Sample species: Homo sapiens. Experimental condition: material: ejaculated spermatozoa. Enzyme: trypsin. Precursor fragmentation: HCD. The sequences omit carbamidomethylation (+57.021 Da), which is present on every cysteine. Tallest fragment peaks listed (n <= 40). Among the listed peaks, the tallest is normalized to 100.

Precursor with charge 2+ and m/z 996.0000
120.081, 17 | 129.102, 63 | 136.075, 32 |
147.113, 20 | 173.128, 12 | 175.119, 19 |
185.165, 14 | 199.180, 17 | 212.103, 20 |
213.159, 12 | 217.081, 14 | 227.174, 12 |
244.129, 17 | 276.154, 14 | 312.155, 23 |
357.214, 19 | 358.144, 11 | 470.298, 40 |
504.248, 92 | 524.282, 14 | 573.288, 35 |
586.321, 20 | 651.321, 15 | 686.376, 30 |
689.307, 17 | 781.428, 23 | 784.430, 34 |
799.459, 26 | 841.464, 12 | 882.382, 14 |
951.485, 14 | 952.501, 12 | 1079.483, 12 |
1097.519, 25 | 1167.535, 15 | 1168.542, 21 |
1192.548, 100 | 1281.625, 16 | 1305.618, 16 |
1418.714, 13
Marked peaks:
| m/z | ion |
|---|---|
| 147.113 | y1 |
| 276.154 | y2 |
| 504.248 | y4 |
| 651.321 | y5 |
| 882.382 | y7 |
| 1192.548 | y10 |
| 1305.618 | y11 |
| 1418.714 | y12 |
| 217.081 | b2 |
| 573.288 | b5 |
| 686.376 | b6 |
| 799.459 | b7 |
| 129.102 | y1-H2O |
| 312.155 | b3-H2O |
| 199.180 | int(LL-CO) |
| 212.103 | int(PN) |
| 227.174 | int(LL) |
| 244.129 | int(KD) |
| 357.214 | int(IKD) |
| 358.144 | int(PME) |
| 470.298 | int(IKDL) |
| 689.307 | int(PNVCAF) |
| 120.081 | imm(F) |
Interpretation: DTIKDLLPNVCAFPMEK, firm, 99%
Modifications: only the fixed ones; Share of listed intensity explained: 68%; Cleavages seen: 9 of 16; Organism: Homo sapiens; Order not shown by the fragments: D1-T2, I3-D5, P8-V10, C11-A12, P14-M15